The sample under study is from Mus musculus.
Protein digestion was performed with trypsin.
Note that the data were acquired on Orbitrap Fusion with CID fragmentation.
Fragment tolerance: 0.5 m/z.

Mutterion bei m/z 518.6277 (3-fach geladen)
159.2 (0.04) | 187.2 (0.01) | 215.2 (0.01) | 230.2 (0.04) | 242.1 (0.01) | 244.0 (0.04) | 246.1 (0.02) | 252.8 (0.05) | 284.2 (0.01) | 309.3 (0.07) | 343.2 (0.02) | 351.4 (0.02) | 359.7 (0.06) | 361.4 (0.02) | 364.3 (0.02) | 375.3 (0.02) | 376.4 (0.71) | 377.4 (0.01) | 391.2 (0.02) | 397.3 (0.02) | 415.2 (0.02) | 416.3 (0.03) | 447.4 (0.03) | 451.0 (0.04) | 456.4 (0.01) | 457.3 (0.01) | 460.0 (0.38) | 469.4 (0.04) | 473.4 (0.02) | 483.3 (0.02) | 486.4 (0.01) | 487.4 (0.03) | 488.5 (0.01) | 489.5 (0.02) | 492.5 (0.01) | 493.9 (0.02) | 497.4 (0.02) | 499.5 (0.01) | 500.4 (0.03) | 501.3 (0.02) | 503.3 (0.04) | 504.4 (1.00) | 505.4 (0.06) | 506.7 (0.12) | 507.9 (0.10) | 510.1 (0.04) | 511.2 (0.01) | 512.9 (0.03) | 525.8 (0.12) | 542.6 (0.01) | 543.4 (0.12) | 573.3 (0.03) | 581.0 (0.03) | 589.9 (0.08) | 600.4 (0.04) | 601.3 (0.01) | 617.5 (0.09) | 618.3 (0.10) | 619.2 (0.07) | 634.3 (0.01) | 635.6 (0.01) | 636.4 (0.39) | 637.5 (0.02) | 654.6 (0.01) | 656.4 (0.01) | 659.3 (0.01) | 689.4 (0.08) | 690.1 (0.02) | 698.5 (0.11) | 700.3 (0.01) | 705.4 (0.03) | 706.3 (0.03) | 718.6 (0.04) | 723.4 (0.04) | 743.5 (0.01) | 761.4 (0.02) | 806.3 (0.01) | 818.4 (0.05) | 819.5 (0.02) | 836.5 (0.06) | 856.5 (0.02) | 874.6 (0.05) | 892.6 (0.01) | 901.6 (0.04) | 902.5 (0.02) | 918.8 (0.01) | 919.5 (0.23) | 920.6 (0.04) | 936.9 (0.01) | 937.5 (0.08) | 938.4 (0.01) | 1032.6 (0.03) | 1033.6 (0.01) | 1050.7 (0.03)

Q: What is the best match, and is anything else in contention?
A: SASYNLSLTLQK(tmt) (confidence 0.99)

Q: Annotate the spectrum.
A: 376.4 -> y1, 504.4 -> y2, 252.8 -> y2++, 617.5 -> y3, 309.3 -> y3++, 718.6 -> y4, 460.0 -> y6++, 698.5 -> y10++, 159.2 -> b2, 636.4 -> b6, 723.4 -> b7, 836.5 -> b8, 937.5 -> b9, 469.4 -> b9++, 1050.7 -> b10, 525.8 -> b10++, 589.9 -> b11++, 487.4 -> y2-NH3, 689.4 -> y10-H2O++, 618.3 -> b6-H2O, 705.4 -> b7-H2O, 818.4 -> b8-H2O, 919.5 -> b9-H2O, 1032.6 -> b10-H2O, 581.0 -> b11-H2O++, 377.4 -> y1 isotope, 488.5 -> y2-NH3 isotope, 505.4 -> y2 isotope, 637.5 -> b6 isotope, 819.5 -> b8-H2O isotope, 920.6 -> b9-H2O isotope, 938.4 -> b9 isotope, 1033.6 -> b10-H2O isotope